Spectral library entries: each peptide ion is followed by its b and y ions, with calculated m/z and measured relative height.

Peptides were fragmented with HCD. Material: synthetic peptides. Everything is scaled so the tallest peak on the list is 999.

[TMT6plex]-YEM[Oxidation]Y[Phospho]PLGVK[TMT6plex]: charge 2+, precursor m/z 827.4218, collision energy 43
371.755 20 y5 2+
376.276 999 y1
393.234 669 b1
475.344 230 y2
522.276 829 b2
532.366 589 y3
645.450 100 y4
669.312 110 b3
742.502 569 y5
912.341 20 b4
985.532 40 y6

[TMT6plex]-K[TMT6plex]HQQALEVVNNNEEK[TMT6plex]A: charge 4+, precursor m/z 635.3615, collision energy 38
327.540 50 b4 3+
351.219 90 b5 3+
362.747 20 b2 2+
388.913 30 b6 3+
426.776 50 b3 2+
431.927 90 b7 3+
447.313 260 y2
464.950 10 b8 3+
490.806 120 b4 2+
526.324 230 b5 2+
535.987 10 b10 3+
574.002 10 b11 3+
576.355 230 y3
582.866 240 b6 2+
587.428 20 b1
647.388 999 b7 2+
696.922 470 b8 2+
705.398 110 y4
724.487 10 b2
746.456 110 b9 2+
803.477 60 b10 2+
819.441 40 y5
860.499 10 b11 2+
933.484 10 y6
1047.527 10 y7

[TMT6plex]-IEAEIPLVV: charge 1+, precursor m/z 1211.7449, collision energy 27
343.254 30 b1
427.292 30 y4
472.297 40 b2
540.376 10 y5
543.334 40 b3
672.377 380 b4
785.461 999 b5
882.513 30 b6
995.597 110 b7
1094.666 180 b8

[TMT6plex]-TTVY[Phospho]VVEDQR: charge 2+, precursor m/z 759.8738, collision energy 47
175.119 330 y1
303.178 999 y2
331.218 160 b1
418.204 40 y3
432.266 180 b2
531.334 210 b3
547.247 20 y4
646.315 10 y5
745.384 10 y6
774.364 90 b4
873.432 20 b5

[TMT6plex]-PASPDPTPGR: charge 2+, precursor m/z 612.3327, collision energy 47
175.119 260 y1
232.140 20 y2
327.223 20 b1
329.193 240 y3
398.260 180 b2
430.241 30 y4
485.292 250 b3
527.294 999 y5
582.345 20 b4
697.372 400 b5

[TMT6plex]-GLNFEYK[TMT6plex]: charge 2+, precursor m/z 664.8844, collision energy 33
287.192 599 b1
376.276 859 y1
400.276 629 b2
514.319 629 b3
539.339 999 y2
661.387 340 b4
668.382 430 y3
790.430 629 b5
815.450 280 y4
929.493 350 y5
953.493 190 b6
1042.577 110 y6

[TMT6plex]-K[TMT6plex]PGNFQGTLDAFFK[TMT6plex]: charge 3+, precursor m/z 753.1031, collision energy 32
294.218 170 b1 2+
371.255 20 b3 2+
376.276 300 y1
428.276 120 b4 2+
501.810 150 b5 2+
523.344 440 y2
565.840 539 b6 2+
587.428 380 b1
594.351 260 b7 2+
644.874 579 b8 2+
670.413 430 y3
701.416 290 b9 2+
741.450 569 y4
758.930 999 b10 2+
794.448 400 b11 2+
835.941 130 y13 2+
855.545 50 b4
856.477 470 y5
867.983 160 b12 2+
941.517 70 b13 2+
969.561 210 y6
1002.614 40 b5
1070.608 70 y7
1127.630 240 y8
1130.672 40 b6
1187.694 20 b7
1255.688 40 y9
1288.741 30 b8
1402.757 20 y10
1516.800 30 y11
1670.874 70 y13

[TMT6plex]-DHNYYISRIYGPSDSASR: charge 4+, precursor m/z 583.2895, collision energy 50
175.119 310 y1
241.632 270 b2 2+
262.151 60 y2
298.653 390 b3 2+
333.188 50 y3
345.197 999 b1
380.185 50 b4 2+
420.220 390 y4
482.256 490 b2
535.247 50 y5
596.299 130 b3
622.279 70 y6
648.321 10 y12 2+
704.863 10 y13 2+
719.332 30 y7
759.362 30 b4
776.353 60 y8
939.417 40 y9
1052.501 20 y10